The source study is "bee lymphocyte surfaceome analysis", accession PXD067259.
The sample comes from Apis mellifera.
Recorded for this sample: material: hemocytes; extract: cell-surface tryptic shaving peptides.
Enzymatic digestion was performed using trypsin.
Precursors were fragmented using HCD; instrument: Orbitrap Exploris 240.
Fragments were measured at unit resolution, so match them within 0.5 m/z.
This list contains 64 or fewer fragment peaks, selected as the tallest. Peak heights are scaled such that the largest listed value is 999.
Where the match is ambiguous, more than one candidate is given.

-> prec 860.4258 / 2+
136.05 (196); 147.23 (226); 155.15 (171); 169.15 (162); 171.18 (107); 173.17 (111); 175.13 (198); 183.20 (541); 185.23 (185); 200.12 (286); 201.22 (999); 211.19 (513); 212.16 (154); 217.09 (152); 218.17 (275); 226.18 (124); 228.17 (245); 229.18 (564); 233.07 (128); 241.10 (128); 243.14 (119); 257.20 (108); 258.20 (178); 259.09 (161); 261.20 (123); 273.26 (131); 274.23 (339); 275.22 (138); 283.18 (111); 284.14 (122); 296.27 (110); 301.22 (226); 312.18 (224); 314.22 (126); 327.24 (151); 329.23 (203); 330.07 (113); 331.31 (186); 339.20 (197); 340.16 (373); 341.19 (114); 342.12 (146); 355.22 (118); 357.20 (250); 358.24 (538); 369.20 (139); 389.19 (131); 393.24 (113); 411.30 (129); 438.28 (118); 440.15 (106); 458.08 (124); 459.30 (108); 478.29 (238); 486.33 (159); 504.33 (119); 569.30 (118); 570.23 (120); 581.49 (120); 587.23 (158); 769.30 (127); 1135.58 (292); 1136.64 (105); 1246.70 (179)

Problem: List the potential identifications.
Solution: EVEVQAEEEQAFLAK
Certainty: 99%

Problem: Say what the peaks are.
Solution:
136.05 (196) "?"; 147.23 (226) "y1"; 155.15 (171) "?"; 169.15 (162) "?"; 171.18 (107) "?"; 173.17 (111) "?"; 175.13 (198) "?"; 183.20 (541) "?"; 185.23 (185) "?"; 200.12 (286) "y2-H2O"; 201.22 (999) "a2"; 211.19 (513) "b2-H2O"; 212.16 (154) "?"; 217.09 (152) "?"; 218.17 (275) "y2"; 226.18 (124) "?"; 228.17 (245) "?"; 229.18 (564) "b2"; 233.07 (128) "?"; 241.10 (128) "?"; 243.14 (119) "?"; 257.20 (108) "?"; 258.20 (178) "?"; 259.09 (161) "?"; 261.20 (123) "?"; 273.26 (131) "?"; 274.23 (339) "?"; 275.22 (138) "?"; 283.18 (111) "?"; 284.14 (122) "?"; 296.27 (110) "?"; 301.22 (226) "?"; 312.18 (224) "?"; 314.22 (126) "y3-NH3"; 327.24 (151) "?"; 329.23 (203) "?"; 330.07 (113) "?"; 331.31 (186) "y3"; 339.20 (197) "?"; 340.16 (373) "b3-H2O"; 341.19 (114) "?"; 342.12 (146) "?"; 355.22 (118) "?"; 357.20 (250) "?"; 358.24 (538) "b3"; 369.20 (139) "?"; 389.19 (131) "?"; 393.24 (113) "?"; 411.30 (129) "?"; 438.28 (118) "?"; 440.15 (106) "?"; 458.08 (124) "?"; 459.30 (108) "?"; 478.29 (238) "y4"; 486.33 (159) "?"; 504.33 (119) "?"; 569.30 (118) "?"; 570.23 (120) "?"; 581.49 (120) "?"; 587.23 (158) "?"; 769.30 (127) "?"; 1135.58 (292) "y10"; 1136.64 (105) "y10 iso1"; 1246.70 (179) "y11-NH3"

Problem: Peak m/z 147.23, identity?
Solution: The signal at m/z 147.23 corresponds to y1, namely the last residue (K), charge 1+.

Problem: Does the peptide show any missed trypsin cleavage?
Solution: No site was missed.

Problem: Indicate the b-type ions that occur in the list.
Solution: b2 and b3.

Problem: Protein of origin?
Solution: Dynein light intermediate chain (411816, A0A7M7R8J4), residues 347 to 361.